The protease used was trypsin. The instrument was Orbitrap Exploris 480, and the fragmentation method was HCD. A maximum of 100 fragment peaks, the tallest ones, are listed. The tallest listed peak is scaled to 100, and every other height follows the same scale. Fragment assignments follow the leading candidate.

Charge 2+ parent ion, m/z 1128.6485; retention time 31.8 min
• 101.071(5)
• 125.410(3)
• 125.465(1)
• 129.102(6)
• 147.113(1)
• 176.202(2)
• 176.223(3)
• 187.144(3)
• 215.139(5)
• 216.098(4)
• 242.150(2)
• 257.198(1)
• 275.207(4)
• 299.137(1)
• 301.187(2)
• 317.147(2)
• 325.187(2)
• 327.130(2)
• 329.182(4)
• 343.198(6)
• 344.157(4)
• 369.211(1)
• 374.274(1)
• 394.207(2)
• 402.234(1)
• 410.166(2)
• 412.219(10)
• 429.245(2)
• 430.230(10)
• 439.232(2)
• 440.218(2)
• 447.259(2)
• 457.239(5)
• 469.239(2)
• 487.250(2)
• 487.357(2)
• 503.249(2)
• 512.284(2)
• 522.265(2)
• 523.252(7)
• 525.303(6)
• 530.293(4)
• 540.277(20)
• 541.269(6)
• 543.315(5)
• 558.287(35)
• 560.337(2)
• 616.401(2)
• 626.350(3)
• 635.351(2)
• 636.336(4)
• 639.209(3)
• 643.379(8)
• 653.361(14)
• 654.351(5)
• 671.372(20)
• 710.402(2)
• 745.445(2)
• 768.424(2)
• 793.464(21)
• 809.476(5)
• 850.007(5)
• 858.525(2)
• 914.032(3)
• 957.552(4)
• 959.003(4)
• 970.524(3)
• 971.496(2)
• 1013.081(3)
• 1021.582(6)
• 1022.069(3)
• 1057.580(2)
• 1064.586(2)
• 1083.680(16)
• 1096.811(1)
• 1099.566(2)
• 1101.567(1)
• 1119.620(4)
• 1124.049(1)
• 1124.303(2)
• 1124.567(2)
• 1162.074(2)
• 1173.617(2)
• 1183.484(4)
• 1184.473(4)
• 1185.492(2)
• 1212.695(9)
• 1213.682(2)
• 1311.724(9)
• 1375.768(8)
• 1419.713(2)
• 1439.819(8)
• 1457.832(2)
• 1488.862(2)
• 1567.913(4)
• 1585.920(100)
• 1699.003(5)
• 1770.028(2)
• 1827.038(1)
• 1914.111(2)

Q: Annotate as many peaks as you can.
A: 147.113 -> y1 | 275.207 -> y2 | 374.274 -> y3 | 487.357 -> y4 | 616.401 -> y5 | 745.445 -> y6 | 858.525 -> y7 | 1083.680 -> y9 | 1375.768 -> y11 | 1488.862 -> y12 | 1585.920 -> y13 | 793.464 -> y13^2 | 1699.003 -> y14 | 850.007 -> y14^2 | 1770.028 -> y15 | 1827.038 -> y16 | 914.032 -> y16^2 | 1914.111 -> y17 | 957.552 -> y17^2 | 1021.582 -> y18^2 | 215.139 -> b2 | 343.198 -> b3 | 430.230 -> b4 | 487.250 -> b5 | 558.287 -> b6 | 671.372 -> b7 | 768.424 -> b8 | 1173.617 -> b11 | 129.102 -> y1-H2O | 257.198 -> y2-H2O | 1567.913 -> y13-H2O | 1013.081 -> y18-NH3^2 | 325.187 -> b3-H2O | 412.219 -> b4-H2O | 469.239 -> b5-H2O | 540.277 -> b6-H2O | 541.269 -> b6-NH3 | 653.361 -> b7-H2O | 654.351 -> b7-NH3 | 187.144 -> a2 | 402.234 -> a4 | 530.293 -> a6 | 643.379 -> a7 | 216.098 -> internal-QS | 242.150 -> internal-LQ | 329.182 -> internal-LQS | 344.157 -> internal-QSGA | 503.249 -> internal-PIYE | 710.402 -> internal-PKLEEL | 101.071 -> Imm-Q

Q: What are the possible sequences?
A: TLQSGAIPIYEPKLEELVKK
Confidence in the match: firm
Runners-up: none

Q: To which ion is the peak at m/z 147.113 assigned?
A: Peak m/z 147.113 -> y1: the last residue (K), charge 1+.